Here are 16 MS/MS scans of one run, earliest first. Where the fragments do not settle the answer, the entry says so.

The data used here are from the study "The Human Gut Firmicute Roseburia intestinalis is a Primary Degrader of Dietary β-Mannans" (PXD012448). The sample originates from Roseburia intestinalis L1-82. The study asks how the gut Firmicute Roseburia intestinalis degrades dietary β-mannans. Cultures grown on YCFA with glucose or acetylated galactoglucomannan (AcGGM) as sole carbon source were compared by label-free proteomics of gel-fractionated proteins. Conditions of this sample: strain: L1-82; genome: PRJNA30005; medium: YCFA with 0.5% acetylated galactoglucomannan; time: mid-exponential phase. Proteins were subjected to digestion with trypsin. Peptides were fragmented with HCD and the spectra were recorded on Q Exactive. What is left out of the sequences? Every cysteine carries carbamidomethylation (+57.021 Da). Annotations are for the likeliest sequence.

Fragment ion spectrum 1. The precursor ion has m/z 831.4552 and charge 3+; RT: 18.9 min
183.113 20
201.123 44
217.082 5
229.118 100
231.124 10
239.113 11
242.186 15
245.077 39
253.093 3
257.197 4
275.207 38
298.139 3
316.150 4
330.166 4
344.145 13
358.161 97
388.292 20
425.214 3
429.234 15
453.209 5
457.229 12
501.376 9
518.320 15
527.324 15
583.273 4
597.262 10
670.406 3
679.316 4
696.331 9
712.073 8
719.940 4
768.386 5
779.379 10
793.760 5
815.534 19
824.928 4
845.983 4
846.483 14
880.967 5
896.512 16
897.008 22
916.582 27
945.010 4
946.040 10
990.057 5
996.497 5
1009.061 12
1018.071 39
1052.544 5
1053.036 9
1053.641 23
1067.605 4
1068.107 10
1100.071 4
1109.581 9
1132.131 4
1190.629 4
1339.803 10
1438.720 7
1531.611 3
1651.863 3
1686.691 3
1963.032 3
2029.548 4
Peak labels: 201.123: a_2 | 217.082: int DE-CO | 229.118: b_2 | 239.113: int TH | 242.186: int LK | 245.077: int DE | 253.093: int HD | 257.197: y_2-H2O | 275.207: y_2 | 298.139: int DVT-H2O | 316.150: int DVT | 330.166: a_3 | 344.145: int DEV | 358.161: b_3 | 388.292: y_3 | 425.214: int SVTH | 429.234: a_4 | 453.209: int VTHD | 457.229: b_4 | 501.376: y_4 | 518.320: y_10-H2O²⁺ | 527.324: y_10²⁺ | 583.273: b_6-H2O | 670.406: y_13²⁺ | 712.073: y_21³⁺ | 719.940: y_14²⁺ | 779.379: b_15-H2O²⁺ | 815.534: y_8 | 845.983: y_16²⁺ | 846.483: y_16²⁺ iso1 | 896.512: y_17²⁺ | 897.008: y_17²⁺ iso1 | 916.582: y_9 | 946.040: y_18²⁺ | 1009.061: y_20-H2O²⁺ | 1018.071: y_20²⁺ | 1052.544: b_21²⁺ | 1053.036: b_21²⁺ iso1 | 1053.641: y_10 | 1067.605: y_21²⁺ | 1068.107: y_21²⁺ iso1 | 1100.071: b_22-H2O²⁺ | 1132.131: y_22²⁺ | 1339.803: y_13 | 1438.720: b_14
Ranked matches:
1. LDEVGSVTHDVTGKHTGASVLLKK isolated at M+1, 0.99
Theoretical neutral mass: 2490.3442 Da

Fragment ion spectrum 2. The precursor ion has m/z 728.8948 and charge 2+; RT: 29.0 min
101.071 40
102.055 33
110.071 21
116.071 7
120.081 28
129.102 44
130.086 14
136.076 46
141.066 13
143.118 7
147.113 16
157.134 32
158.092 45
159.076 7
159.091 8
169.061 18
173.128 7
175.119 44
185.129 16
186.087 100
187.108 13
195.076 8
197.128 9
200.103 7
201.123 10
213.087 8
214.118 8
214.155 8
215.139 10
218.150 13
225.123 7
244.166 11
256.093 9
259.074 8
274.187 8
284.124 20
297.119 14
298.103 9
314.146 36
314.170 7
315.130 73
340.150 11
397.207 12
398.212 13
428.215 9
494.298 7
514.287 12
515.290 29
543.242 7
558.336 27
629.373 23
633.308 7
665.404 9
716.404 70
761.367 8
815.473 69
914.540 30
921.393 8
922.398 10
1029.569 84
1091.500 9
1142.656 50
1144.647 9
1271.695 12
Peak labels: 101.071: imm(Q) | 141.066: int SA-H2O | 158.092: a_2 | 159.076: int SA | 169.061: b_2-NH3 | 175.119: y_1 | 186.087: b_2 | 187.108: int VS | 274.187: y_2 | 297.119: b_3-H2O | 298.103: b_3-NH3 | 314.170: int AQ(deam)I | 315.130: b_3 | 428.215: b_4 | 515.290: y_10²⁺ | 543.242: b_5 | 558.336: y_5 | 629.373: y_6 | 716.404: y_7 | 815.473: y_8 | 914.540: y_9 | 1029.569: y_10 | 1142.656: y_11 | 1271.695: y_12
Ranked matches:
1. NAQ(deam)IDVVSAGQVVR, 0.99
Theoretical neutral mass: 1455.7682 Da

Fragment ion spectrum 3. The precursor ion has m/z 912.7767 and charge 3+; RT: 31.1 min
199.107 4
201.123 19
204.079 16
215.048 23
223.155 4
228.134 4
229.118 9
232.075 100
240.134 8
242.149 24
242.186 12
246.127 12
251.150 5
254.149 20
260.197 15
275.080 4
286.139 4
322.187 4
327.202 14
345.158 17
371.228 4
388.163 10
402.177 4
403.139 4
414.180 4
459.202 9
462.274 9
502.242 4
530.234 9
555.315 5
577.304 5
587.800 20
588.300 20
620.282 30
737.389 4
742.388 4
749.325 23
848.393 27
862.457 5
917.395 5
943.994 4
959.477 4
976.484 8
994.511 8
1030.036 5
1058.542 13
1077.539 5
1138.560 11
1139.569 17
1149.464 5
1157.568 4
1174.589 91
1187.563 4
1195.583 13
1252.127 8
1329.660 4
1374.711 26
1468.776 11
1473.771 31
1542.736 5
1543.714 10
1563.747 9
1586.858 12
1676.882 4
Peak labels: 199.107: int PT | 201.123: int SI | 204.079: a_2 | 223.155: int HI-CO | 228.134: int LN | 229.118: int VE | 232.075: b_2 | 251.150: int HI | 275.080: int NC | 286.139: int VEG | 327.202: int PTK | 345.158: b_3 | 388.163: int CLN | 402.177: int TYH | 403.139: int NCGA | 459.202: b_4 | 555.315: int PTKVE | 587.800: y_10²⁺ | 588.300: y_10²⁺ iso1 | 620.282: y_5 | 737.389: y_13²⁺ | 749.325: y_6 | 848.393: y_7 | 862.457: y_15²⁺ | 943.994: y_16²⁺ | 976.484: y_8 | 994.511: y_17²⁺ | 1030.036: y_18²⁺ | 1058.542: y_19²⁺ | 1077.539: y_9 | 1138.560: y_20²⁺ | 1157.568: y_10-NH3 | 1174.589: y_10 | 1195.583: y_21²⁺ | 1252.127: y_22²⁺ | 1374.711: y_12 | 1473.771: y_13 | 1543.714: b_14-NH3 | 1586.858: y_14
Ranked matches:
1. ACLNCGATYHIVSIPTKVEGICDR isolated at M+2, 0.99
Theoretical neutral mass: 2733.3037 Da

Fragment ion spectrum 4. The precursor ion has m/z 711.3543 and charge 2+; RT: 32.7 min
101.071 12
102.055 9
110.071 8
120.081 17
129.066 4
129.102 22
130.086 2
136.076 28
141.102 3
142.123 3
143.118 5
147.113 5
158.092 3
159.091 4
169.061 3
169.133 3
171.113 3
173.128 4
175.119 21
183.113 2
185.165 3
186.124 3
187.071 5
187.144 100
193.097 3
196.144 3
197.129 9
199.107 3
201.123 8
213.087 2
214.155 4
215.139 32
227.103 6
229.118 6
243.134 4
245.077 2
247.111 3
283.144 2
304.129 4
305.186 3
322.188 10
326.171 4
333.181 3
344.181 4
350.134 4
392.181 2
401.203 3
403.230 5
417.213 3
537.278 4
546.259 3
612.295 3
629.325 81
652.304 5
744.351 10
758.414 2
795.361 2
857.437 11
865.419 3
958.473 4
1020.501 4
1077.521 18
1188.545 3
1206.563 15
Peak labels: 102.055: imm(E) | 136.076: imm(Y) | 158.092: y_1-NH3 | 169.061: int EG-H2O | 175.119: y_1 | 187.071: int EG | 187.144: a_2 | 197.129: b_2-H2O | 199.107: int PE-CO | 201.123: int LD-CO | 213.087: int DP | 215.139: b_2 | 227.103: int PE | 229.118: int LD | 243.134: int LE | 326.171: b_3-H2O | 344.181: b_3 | 350.134: int EGY | 392.181: int YLD | 401.203: b_4 | 403.230: y_3 | 546.259: b_5-H2O | 612.295: y_5-NH3 | 629.325: y_5 | 744.351: y_6 | 857.437: y_7 | 1020.501: y_8 | 1077.521: y_9 | 1188.545: y_10-H2O | 1206.563: y_10
Ranked matches:
1. TLEGYLDPEVER isolated at M+1, 0.99
Theoretical neutral mass: 1419.6882 Da

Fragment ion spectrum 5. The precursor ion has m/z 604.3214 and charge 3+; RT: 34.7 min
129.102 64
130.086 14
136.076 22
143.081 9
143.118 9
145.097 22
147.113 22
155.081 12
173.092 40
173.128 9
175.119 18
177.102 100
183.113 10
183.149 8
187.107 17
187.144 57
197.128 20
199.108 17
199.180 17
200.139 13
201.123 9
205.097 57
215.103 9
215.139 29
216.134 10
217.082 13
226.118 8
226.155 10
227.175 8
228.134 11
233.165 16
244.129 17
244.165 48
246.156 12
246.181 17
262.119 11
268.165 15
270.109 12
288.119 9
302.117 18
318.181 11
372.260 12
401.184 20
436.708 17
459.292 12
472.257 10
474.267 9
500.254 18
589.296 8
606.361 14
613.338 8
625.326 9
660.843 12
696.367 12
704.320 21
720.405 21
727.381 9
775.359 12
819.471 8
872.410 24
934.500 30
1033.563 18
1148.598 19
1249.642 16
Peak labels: 129.102: y_1-H2O | 130.086: y_1-NH3 | 147.113: y_1 | 177.102: a_2 | 205.097: b_2 | 226.118: int TAA-H2O | 226.155: y_2-H2O | 244.129: int TAA | 244.165: y_2 | 270.109: int ATD-H2O | 288.119: int ATD | 318.181: b_3 | 372.260: y_3 | 459.292: y_4 | 472.257: b_5-H2O | 606.361: y_5 | 625.326: y_11²⁺ | 660.843: y_12²⁺ | 696.367: y_13²⁺ | 720.405: y_6 | 819.471: y_7 | 934.500: y_8 | 1033.563: y_9 | 1148.598: y_10 | 1249.642: y_11
Ranked matches:
1. GFLTAATDVDVNFSKPK isolated at M+1, 0.99
Theoretical neutral mass: 1808.9309 Da

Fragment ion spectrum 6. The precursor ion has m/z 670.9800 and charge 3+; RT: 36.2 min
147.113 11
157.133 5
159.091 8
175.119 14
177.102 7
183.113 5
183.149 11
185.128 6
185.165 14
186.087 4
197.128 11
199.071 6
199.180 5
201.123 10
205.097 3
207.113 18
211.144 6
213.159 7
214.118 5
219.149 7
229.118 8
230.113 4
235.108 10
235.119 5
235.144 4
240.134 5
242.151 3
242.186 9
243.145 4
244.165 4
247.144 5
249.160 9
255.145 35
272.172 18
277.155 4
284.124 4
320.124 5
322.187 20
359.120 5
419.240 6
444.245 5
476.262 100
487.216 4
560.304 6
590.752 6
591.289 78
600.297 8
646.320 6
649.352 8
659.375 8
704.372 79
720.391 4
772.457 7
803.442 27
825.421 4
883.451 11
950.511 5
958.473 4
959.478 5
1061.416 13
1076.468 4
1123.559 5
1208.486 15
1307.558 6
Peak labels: 175.119: y_1 | 177.102: int GF-CO | 185.165: int VL-CO | 201.123: int LD-CO | 205.097: int GF | 213.159: int VL | 219.149: int FV-CO | 229.118: int LD | 242.186: b_2 | 247.144: int FV | 255.145: y_2-NH3 | 272.172: y_2 | 320.124: int N(deam)GF | 359.120: int QDD | 419.240: y_3 | 476.262: y_4 | 487.216: int KQDD | 591.289: y_5 | 600.297: b_5 | 704.372: y_6 | 803.442: y_7 | 950.511: y_8 | 1061.416: b_9 | 1208.486: b_10 | 1307.558: b_11
Ranked matches:
1. IKQDDCEN(deam)GFVLDGFPR, 0.95
Theoretical neutral mass: 2009.9153 Da

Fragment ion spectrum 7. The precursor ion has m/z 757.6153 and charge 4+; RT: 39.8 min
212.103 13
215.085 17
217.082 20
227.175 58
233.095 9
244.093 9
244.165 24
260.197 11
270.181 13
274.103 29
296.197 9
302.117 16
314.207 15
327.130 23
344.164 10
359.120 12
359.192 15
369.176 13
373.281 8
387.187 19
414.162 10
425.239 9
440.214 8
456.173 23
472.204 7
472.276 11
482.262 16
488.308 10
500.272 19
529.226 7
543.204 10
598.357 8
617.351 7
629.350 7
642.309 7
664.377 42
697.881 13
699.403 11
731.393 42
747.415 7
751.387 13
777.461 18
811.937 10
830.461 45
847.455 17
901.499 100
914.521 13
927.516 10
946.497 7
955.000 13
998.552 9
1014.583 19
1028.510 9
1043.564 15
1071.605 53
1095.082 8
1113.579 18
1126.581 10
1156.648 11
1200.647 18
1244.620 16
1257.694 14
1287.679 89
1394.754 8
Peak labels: 215.085: b_2-H2O | 233.095: b_2 | 302.117: b_3-H2O | 327.130: int PND | 344.164: int PVM(ox) | 359.120: int NDE | 414.162: int SPND | 456.173: int PNDE | 629.350: y_11²⁺ | 664.377: y_6 | 697.881: y_12²⁺ | 747.415: y_13²⁺ | 751.387: y_20³⁺ | 777.461: y_7 | 811.937: y_14²⁺ | 847.455: y_15²⁺ | 914.521: y_8 | 955.000: y_17²⁺ | 1028.510: y_18²⁺ | 1043.564: y_9 | 1126.581: y_20²⁺ | 1156.648: y_10 | 1257.694: y_11 | 1394.754: y_12
Ranked matches:
1. MTSPNDEPVM(ox)NTAEVHTIEHLGATFLR isolated at M+1, 0.80
2. MTSPN(deam)DEPVM(ox)NTAEVHTIEHLGATFLR, 0.15
Deamidation and a 13C precursor both add about 1 Da.

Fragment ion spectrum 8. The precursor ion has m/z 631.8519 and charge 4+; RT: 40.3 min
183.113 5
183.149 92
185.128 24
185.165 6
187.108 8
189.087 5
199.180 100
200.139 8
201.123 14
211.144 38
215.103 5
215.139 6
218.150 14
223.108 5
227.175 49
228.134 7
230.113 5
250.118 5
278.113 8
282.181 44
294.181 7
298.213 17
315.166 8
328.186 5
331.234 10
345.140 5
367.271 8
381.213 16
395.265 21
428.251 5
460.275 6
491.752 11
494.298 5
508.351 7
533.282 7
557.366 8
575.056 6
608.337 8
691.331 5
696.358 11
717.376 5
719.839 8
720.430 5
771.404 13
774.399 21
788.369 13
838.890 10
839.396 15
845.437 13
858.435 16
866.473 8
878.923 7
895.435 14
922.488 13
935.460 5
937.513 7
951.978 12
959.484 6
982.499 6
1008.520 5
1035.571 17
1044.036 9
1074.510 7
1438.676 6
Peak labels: 183.149: int IP-CO | 185.128: int IA | 199.180: a_2 | 200.139: y_2-H2O | 201.123: y_2-NH3 | 211.144: int IP | 215.139: int LT | 218.150: y_2 | 227.175: b_2 | 282.181: int PIA | 298.213: int IAI | 331.234: y_3 | 395.265: int IPIA | 460.275: y_4 | 491.752: y_10²⁺ | 508.351: b_5 | 575.056: y_22⁴⁺ | 691.331: y_13²⁺ | 696.358: y_20³⁺ | 717.376: y_7 | 719.839: y_14²⁺ | 774.399: y_8 | 788.369: y_15²⁺ | 838.890: y_16²⁺ | 839.396: y_16²⁺ iso1 | 845.437: y_9 | 895.435: y_17²⁺ | 951.978: y_18²⁺ | 982.499: y_10 | 1008.520: y_19²⁺ | 1044.036: y_20²⁺ | 1438.676: y_14
Ranked matches:
1. LIPIAILLTHGHFDHAGGAEELAK isolated at M+1, 0.99
Theoretical neutral mass: 2522.3645 Da

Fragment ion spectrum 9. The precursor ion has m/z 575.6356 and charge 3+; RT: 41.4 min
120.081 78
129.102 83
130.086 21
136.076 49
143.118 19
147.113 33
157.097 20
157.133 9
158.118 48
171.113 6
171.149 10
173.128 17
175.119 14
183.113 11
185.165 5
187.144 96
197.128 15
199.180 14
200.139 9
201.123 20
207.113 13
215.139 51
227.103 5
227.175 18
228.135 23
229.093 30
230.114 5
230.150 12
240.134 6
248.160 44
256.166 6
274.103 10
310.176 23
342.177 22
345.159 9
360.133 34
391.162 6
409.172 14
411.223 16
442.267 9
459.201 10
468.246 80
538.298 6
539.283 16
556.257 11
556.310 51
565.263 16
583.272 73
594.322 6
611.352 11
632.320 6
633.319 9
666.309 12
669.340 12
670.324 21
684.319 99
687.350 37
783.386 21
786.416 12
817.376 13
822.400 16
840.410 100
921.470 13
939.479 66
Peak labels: 129.102: y_1-H2O | 130.086: y_1-NH3 | 136.076: imm(Y) | 147.113: y_1 | 157.097: int VG | 173.128: int VT-CO | 183.113: int VT-H2O | 187.144: a_2 | 197.128: b_2-H2O | 199.180: int LI-CO | 200.139: int IN-CO | 201.123: int VT | 215.139: b_2 | 227.175: int LI | 228.135: int IN | 229.093: int NN | 230.150: y_2-H2O | 248.160: y_2 | 256.166: int VVG | 274.103: int TN(deam)G | 342.177: int INN | 345.159: int NMV | 360.133: int NNM | 411.223: y_3 | 442.267: b_4 | 459.201: int NNMV | 468.246: y_4 | 538.298: b_5-H2O | 539.283: b_5-NH3 | 556.310: b_5 | 565.263: y_5-H2O | 583.272: y_5 | 633.319: y_12-H2O²⁺ | 666.309: y_6-H2O | 669.340: b_6-H2O | 670.324: b_6-NH3 | 684.319: y_6 | 687.350: b_6 | 783.386: y_7 | 786.416: b_7 | 822.400: y_8-H2O | 840.410: y_8 | 921.470: y_9-H2O | 939.479: y_9
Ranked matches:
1. TLINNMVVGVTN(deam)GYTK, 0.99
Theoretical neutral mass: 1723.8815 Da

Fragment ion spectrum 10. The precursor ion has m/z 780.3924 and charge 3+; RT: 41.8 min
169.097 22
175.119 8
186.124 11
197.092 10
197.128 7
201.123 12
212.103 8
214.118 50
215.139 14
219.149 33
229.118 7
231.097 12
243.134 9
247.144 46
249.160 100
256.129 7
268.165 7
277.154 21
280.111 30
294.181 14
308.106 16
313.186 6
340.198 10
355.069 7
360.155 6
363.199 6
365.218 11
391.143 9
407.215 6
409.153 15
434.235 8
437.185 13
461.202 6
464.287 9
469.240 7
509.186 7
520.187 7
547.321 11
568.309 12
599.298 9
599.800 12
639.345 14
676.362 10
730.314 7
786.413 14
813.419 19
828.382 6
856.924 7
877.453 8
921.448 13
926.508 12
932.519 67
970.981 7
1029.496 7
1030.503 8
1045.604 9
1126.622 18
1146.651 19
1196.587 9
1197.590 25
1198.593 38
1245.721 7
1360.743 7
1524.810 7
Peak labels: 249.160: a_2 | 277.154: b_2 | 294.181: y_2 | 340.198: int PNK | 365.218: y_3 | 391.143: int CFT-H2O | 409.153: int CFT | 437.185: b_3 | 464.287: y_4 | 469.240: int PNKE | 509.186: int TEYD | 568.309: int PNKEV | 639.345: int PNKEVA | 877.453: y_15²⁺ | 932.519: y_8 | 1045.604: y_9 | 1146.651: y_10 | 1245.721: y_11 | 1360.743: y_12
Ranked matches:
1. YICFTEYDVTIPNKEVAFK isolated at M+2, 0.99
Theoretical neutral mass: 2336.1399 Da

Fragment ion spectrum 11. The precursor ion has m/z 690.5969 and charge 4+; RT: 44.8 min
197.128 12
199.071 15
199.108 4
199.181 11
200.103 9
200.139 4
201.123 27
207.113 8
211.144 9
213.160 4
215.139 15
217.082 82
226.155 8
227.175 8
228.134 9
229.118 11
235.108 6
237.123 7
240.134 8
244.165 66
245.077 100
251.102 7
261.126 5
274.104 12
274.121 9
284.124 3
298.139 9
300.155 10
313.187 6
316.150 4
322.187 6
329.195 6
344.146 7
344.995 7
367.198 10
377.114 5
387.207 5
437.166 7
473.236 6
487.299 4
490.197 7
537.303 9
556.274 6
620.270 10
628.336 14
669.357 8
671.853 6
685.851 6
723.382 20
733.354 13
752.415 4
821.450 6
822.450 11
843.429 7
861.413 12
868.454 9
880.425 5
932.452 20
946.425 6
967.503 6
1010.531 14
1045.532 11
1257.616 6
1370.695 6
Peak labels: 199.181: int IL-CO | 200.103: int AQ | 201.123: int EV-CO | 217.082: a_2 | 226.155: y_2-H2O | 227.175: int IL | 229.118: int EV | 237.123: y_4²⁺ | 244.165: y_2 | 245.077: b_2 | 261.126: int IM(ox) | 274.104: int SAD | 313.187: int LAQ | 316.150: a_3 | 322.187: int IAH | 344.146: b_3 | 377.114: int M(ox)ND | 437.166: int SADY | 473.236: y_4 | 490.197: int IM(ox)ND | 556.274: y_5-CH4SO | 620.270: y_5 | 669.357: y_6-CH4SO | 733.354: y_6 | 861.413: y_7 | 868.454: y_8-CH4SO | 932.452: y_8 | 1045.532: y_9
Ranked matches:
1. DEVSADYIAHEKEILLAQIM(ox)NDPK isolated at M+1, 0.90
Theoretical neutral mass: 2757.3531 Da

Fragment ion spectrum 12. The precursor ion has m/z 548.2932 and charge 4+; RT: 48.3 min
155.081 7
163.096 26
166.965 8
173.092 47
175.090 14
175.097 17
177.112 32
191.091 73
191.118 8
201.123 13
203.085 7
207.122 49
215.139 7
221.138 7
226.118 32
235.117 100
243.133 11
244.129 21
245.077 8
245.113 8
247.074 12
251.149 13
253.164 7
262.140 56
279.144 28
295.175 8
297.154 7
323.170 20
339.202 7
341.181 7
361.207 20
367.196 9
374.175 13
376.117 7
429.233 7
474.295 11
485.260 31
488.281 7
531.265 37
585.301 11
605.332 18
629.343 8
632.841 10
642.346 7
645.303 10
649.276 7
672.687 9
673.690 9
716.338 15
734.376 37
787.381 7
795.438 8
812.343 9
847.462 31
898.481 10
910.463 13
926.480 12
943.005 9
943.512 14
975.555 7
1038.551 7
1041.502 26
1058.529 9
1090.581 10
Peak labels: 155.081: b_2-H2O | 173.092: b_2 | 244.129: y_2-H2O | 245.113: y_2-NH3 | 262.140: y_2 | 361.207: y_3 | 374.175: int LEM | 376.117: int MDE | 474.295: y_4 | 488.281: y_8²⁺ | 605.332: y_5 | 642.346: y_11-NH3²⁺ | 672.687: y_17³⁺ | 734.376: y_6 | 847.462: y_7 | 943.005: y_16²⁺ | 943.512: y_16²⁺ iso1 | 975.555: y_8 | 1090.581: y_9
Ranked matches:
1. TAMDELRAPIDKLEMLVDK isolated at M+2, 0.99
Theoretical neutral mass: 2187.1279 Da

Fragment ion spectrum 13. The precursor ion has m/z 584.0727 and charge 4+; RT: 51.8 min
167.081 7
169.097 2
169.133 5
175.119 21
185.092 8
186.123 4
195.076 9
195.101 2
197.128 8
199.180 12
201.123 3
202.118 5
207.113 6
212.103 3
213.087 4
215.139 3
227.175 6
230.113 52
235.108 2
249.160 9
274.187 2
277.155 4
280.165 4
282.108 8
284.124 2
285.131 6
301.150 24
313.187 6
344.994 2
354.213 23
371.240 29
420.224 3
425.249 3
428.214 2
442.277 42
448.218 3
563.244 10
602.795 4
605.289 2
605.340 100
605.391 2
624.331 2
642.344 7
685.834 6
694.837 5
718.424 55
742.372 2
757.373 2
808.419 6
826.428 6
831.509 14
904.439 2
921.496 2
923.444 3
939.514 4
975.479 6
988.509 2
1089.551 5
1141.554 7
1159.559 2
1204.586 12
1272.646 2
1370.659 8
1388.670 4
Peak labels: 167.081: int PS-H2O | 169.097: int AP | 169.133: int PV-CO | 175.119: y_1 | 185.092: int PS | 186.123: y_3²⁺ | 197.128: int PV | 199.180: int LI-CO | 201.123: int SL | 202.118: a_2 | 207.113: int YA-CO | 212.103: b_2-H2O | 213.087: b_2-NH3 | 215.139: int LT | 227.175: int LI | 230.113: b_2 | 235.108: int YA | 249.160: int IY-CO | 274.187: y_2 | 277.155: int IY | 284.124: b_3-NH3 | 301.150: b_3 | 313.187: int PSK | 354.213: y_3-NH3 | 371.240: y_3 | 420.224: a_4 | 425.249: y_4-NH3 | 428.214: int DPSK | 442.277: y_4 | 448.218: b_4 | 563.244: b_5 | 602.795: b_11²⁺ | 605.340: y_5 | 642.344: int PSKLTD | 685.834: b_13-H2O²⁺ | 694.837: b_13²⁺ | 718.424: y_6 | 742.372: b_14-H2O²⁺ | 831.509: y_7 | 988.509: b_9 | 1089.551: b_10 | 1204.586: b_11 | 1370.659: b_13-H2O | 1388.670: b_13
Ranked matches:
1. TQAFDPSKLTDPSLIIYAPVR isolated at M+1, 0.99
Theoretical neutral mass: 2331.2474 Da

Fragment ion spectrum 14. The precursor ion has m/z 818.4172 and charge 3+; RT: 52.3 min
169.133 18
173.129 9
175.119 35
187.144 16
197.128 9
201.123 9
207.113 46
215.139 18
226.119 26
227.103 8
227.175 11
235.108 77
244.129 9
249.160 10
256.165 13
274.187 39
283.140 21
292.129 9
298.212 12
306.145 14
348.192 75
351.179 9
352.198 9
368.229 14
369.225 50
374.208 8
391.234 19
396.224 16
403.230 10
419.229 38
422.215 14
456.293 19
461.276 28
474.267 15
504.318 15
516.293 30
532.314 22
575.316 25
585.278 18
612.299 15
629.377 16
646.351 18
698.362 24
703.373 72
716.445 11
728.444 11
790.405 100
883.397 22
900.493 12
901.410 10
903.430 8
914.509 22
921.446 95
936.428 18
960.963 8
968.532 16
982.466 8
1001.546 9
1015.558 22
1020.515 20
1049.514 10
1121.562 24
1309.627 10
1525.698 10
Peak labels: 173.129: int TV-CO | 175.119: y_1 | 187.144: int LT-CO | 197.128: int LT-H2O | 201.123: int TV | 207.113: a_2 | 215.139: int LT | 226.119: int PQ | 227.175: int IL | 235.108: b_2 | 244.129: int ATA | 274.187: y_2 | 283.140: int PQG | 298.212: int ILA | 348.192: b_3 | 396.224: int PQGL | 403.230: y_3 | 461.276: b_4 | 474.267: y_4 | 504.318: a_5 | 532.314: b_5 | 575.316: y_5 | 612.299: int PQGLTD | 646.351: y_6 | 703.373: y_7 | 790.405: y_8 | 903.430: y_9-H2O | 921.446: y_9 | 960.963: y_19²⁺ | 1020.515: y_10 | 1121.562: y_11 | 1309.627: y_13 | 1525.698: y_15
Ranked matches:
1. AYILAPQGLTDGMTVMSGATAEVR isolated at M+1, 0.99
Theoretical neutral mass: 2451.2138 Da

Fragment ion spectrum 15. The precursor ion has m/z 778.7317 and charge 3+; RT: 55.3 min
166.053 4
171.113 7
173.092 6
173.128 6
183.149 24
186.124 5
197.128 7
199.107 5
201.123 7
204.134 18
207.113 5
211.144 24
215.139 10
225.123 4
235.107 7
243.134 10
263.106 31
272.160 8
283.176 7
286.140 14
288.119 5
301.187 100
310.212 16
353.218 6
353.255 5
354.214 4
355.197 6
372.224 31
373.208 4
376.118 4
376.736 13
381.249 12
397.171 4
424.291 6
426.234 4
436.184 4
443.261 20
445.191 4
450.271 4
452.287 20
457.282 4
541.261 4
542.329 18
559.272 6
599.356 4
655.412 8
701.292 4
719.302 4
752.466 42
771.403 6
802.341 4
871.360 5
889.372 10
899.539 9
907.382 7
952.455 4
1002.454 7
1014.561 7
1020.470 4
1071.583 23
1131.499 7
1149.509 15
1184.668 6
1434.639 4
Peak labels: 171.113: int GL | 173.092: int TA | 173.128: int SL-CO | 183.149: int PL-CO | 186.124: y_2-H2O | 197.128: int LT-H2O | 201.123: int SL | 204.134: y_2 | 211.144: int PL | 215.139: int LT | 225.123: int LE-H2O | 243.134: int LE | 272.160: b_3 | 283.176: y_3-H2O | 286.140: int IGD | 288.119: int TAD | 301.187: y_3 | 310.212: int PLV | 354.214: y_4-H2O | 355.197: b_4-H2O | 372.224: y_4 | 373.208: b_4 | 376.736: y_8²⁺ | 381.249: int PLVA | 426.234: b_5-H2O | 443.261: y_5 | 450.271: y_9²⁺ | 452.287: int PLVAA | 457.282: int FPLV | 541.261: b_6-H2O | 542.329: y_6 | 559.272: b_6 | 655.412: y_7 | 701.292: b_7-H2O | 719.302: b_7 | 752.466: y_8 | 802.341: b_8-H2O | 889.372: b_9-H2O | 899.539: y_9 | 907.382: b_9 | 1002.454: b_10-H2O | 1014.561: y_10 | 1020.470: b_10 | 1071.583: y_11 | 1131.499: b_11-H2O | 1149.509: b_11 | 1184.668: y_12 | 1434.639: b_14
Ranked matches:
1. TGLTADCTSLEIGDFPLVAAPGK isolated at M+1, 0.98
Theoretical neutral mass: 2332.1621 Da

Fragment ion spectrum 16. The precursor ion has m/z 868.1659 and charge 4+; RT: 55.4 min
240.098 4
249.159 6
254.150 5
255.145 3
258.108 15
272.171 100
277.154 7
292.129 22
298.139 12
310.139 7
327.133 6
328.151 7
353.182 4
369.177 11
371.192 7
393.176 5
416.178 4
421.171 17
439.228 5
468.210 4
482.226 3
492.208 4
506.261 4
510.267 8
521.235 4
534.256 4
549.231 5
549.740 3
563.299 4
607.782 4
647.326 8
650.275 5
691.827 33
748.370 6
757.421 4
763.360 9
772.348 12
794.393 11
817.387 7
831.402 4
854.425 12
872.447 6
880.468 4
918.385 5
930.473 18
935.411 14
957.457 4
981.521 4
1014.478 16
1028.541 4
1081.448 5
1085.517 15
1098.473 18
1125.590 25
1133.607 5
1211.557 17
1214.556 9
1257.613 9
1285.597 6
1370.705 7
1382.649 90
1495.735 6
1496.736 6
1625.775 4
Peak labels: 240.098: int QE-H2O | 249.159: int LY-CO | 258.108: int QE | 277.154: int LY | 292.129: int YQ | 298.139: int PAE | 327.133: int YY | 353.182: int QEI-H2O | 369.177: int PAEA | 371.192: int QEI | 393.176: int TGAY | 416.178: b_4 | 421.171: int YQE | 439.228: y_3 | 468.210: b_8²⁺ | 492.208: int AYQE | 510.267: y_4 | 534.256: y_9-H2O²⁺ | 549.740: b_9²⁺ | 607.782: y_10²⁺ | 647.326: y_5 | 691.827: y_12²⁺ | 748.370: y_13²⁺ | 772.348: b_7 | 794.393: y_6 | 918.385: b_8-NH3 | 935.411: b_8 | 957.457: y_7 | 1014.478: y_8 | 1081.448: b_9-NH3 | 1085.517: y_9 | 1098.473: b_9 | 1211.557: b_10 | 1214.556: y_10 | 1285.597: y_11 | 1382.649: y_12 | 1495.735: y_13 | 1496.736: y_13 iso1
Ranked matches:
1. GDKDENLYYIITGAYQEIPAEAGYFHATYR isolated at M+1, 0.90
2. GDKDENLYYIITGAYQ(deam)EIPAEAGYFHATYR, 0.10
Deamidation and a 13C precursor both add about 1 Da.
Theoretical neutral mass: 3467.6310 Da